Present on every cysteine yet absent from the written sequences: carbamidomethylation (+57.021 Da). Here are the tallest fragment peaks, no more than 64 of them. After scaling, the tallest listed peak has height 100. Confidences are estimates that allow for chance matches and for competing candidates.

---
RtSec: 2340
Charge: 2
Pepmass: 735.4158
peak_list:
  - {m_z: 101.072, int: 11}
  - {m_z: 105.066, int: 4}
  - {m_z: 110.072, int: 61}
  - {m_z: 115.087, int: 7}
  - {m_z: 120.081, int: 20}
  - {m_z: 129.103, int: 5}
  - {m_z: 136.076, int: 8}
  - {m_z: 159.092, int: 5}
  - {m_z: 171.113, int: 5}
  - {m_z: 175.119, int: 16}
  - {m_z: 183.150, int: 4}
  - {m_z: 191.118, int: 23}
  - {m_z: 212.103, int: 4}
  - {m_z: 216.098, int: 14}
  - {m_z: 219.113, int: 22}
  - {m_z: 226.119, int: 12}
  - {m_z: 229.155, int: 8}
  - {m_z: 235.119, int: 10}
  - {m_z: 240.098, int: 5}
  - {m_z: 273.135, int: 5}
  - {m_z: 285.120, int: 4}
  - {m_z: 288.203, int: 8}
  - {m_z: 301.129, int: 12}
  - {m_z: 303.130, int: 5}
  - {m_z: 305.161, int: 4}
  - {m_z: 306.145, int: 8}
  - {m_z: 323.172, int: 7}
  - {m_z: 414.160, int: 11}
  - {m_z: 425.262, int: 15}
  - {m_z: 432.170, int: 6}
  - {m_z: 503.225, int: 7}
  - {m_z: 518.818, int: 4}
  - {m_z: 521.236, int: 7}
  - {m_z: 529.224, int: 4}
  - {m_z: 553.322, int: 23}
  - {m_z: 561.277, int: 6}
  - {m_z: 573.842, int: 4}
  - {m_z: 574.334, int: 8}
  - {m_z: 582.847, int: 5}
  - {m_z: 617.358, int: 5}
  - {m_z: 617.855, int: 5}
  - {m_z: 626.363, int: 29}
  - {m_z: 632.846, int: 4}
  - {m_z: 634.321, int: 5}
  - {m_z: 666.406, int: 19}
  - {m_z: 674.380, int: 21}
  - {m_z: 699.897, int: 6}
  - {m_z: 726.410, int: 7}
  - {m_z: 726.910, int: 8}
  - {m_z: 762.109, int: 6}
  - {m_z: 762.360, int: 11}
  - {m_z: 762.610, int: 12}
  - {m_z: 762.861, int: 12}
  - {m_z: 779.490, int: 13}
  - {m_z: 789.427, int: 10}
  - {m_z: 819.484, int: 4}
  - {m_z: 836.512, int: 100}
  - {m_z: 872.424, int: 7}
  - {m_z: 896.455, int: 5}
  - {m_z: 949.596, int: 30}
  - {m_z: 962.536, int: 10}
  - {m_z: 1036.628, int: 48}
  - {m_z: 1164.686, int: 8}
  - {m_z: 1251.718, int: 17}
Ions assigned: y1 +R (175.119); y2 +L (288.203); y3 +H (425.262); y4 +Q (553.322); y5 +I (666.406); y6 +L (779.490); y7 +G (836.512); y8 +I (949.596); y9 +S (1036.628); y9^2+ (518.818); y10 +Q (1164.686); y10^2+ (582.847); y11 +S (1251.718); y11^2+ (626.363); y12^2+ +F (699.897); b2 +AF (219.113); b3 +S (306.145); b5 +QS (521.236); b6 +I (634.321); y7-17 (819.484); y10-18^2+ (573.842); y10-17^2+ (574.334); y11-18^2+ (617.358); y11-17^2+ (617.855); b5-18 (503.225); a2 (191.118); precursor-18^2+ (726.410); IG internal (171.113); SQ internal (216.098); SQS-18 internal (285.120); SQS internal (303.130); Imm-Q (101.072); Imm-H (110.072); Imm-F (120.081); precursor-18^2+ M+1 (726.910)
What it could be:
* AFSQSIGLIQHLR	confident
PTMs: none; Error: +1.4 ppm; Intensity explained: 72%; From protein: Zinc finger protein 69 homolog B (ZFP69B, Q9UJL9); Position in protein: 371-383; Precursor neutral mass: 1468.817 Da; Stretches of unproven order: none

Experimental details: The sample was obtained from Homo sapiens. Sample conditions: strain: U2OS; material: cells; method: Q Exactive HF; fraction: F6. Digested with trypsin. Tandem mass spectra were obtained by HCD.